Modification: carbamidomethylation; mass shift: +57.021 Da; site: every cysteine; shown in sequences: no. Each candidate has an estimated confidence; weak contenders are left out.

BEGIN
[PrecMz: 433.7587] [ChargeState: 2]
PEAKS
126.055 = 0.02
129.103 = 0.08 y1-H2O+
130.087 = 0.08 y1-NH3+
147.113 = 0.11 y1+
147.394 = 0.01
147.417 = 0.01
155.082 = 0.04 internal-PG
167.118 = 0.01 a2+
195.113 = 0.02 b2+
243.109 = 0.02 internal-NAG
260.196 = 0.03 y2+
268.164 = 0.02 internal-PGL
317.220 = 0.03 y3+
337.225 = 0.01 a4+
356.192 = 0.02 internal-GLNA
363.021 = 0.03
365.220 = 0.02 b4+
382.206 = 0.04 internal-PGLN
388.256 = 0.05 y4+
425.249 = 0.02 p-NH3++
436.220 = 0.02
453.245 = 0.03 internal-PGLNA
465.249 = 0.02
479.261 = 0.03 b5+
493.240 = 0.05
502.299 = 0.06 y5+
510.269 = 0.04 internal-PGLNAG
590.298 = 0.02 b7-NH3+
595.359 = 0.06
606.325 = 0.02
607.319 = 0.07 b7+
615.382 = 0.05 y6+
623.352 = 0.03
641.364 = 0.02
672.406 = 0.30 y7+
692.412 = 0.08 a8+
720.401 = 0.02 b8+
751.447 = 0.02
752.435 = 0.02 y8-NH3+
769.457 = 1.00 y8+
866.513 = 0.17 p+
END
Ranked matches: {"PPGLNAGLK": "fair", "PPGLNAGIK": "speculative"}
I/L variants: identical fragment masses.
Measured neutral mass: 865.503 Da

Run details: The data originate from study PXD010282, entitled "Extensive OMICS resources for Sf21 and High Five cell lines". Species in the dataset: Spodoptera frugiperda and Trichoplusia ni. Experimental condition: strain: High Five; material: cells; extract: tryptic peptides, high pH reversed-phase prefractionated; method: MaxQuant Andromeda peak list, HCD FTMS. Digestion enzyme: trypsin. Processing: isotope clusters collapsed and converted to charge 1; other peaks left as measured.